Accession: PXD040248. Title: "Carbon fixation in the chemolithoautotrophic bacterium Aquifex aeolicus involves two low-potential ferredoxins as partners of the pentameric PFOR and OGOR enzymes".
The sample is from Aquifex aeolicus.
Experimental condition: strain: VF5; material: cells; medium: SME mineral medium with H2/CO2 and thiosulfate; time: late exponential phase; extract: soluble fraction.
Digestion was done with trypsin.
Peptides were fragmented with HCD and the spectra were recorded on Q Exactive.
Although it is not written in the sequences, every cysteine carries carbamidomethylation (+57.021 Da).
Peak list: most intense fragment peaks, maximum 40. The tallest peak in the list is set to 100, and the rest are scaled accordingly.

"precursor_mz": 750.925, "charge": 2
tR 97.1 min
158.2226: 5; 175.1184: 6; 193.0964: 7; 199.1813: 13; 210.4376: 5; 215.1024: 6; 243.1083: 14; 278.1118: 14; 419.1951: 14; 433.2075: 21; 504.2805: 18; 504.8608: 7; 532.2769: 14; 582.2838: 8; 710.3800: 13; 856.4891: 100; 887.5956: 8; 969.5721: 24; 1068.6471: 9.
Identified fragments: 215.1024 [int DV] | 419.1951 [int GFDV] | 433.2075 [b4] | 504.2805 [a5] | 532.2769 [b5] | 710.3800 [int PQENLK] | 856.4891 [y7] | 969.5721 [y8] | 1068.6471 [y9]
Suggested sequence: LGFDVIPQENLKK [0.90]
PTMs: none
Chemical formula: C69H113N17O20
Share of listed intensity explained: 71%
Bonds covered: 3 of 12
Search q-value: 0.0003
Organism: Aquifex aeolicus
Measured neutral mass: 1499.835 Da